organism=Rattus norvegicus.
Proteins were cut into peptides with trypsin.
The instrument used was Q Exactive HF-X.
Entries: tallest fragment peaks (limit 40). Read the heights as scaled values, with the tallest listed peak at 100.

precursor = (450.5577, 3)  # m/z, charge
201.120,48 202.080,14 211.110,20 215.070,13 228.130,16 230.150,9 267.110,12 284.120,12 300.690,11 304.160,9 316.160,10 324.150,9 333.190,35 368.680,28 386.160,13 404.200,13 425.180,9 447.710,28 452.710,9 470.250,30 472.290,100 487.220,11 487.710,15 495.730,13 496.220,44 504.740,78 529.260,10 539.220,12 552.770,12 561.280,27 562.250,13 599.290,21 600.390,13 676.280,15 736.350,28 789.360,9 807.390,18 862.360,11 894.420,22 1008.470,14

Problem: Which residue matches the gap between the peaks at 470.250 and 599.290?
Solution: The observed gap, 129.040, agrees with the residue mass of glutamate (E), 129.043.

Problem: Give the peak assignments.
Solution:
201.120,a2
202.080,int(NS)
211.110,b2-H2O
267.110,int(HE)
316.160,y2-NH3
333.190,y2
368.680,y5²⁺
404.200,y6²⁺
425.180,int(SAHE)
447.710,y7²⁺
470.250,y3
495.730,y8-H2O²⁺
496.220,y8-NH3²⁺
504.740,y8²⁺
552.770,y9-NH3²⁺
561.280,y9²⁺
599.290,y4
736.350,y5
807.390,y6
894.420,y7
1008.470,y8

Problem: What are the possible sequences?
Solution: EVINSAHEHWK (very high)

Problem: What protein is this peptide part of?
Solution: inorganic diphosphatase (Ppa2, D4A830), residues 261 to 271.

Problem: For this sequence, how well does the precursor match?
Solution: Expected m/z 450.5581; deviation -0.8 ppm.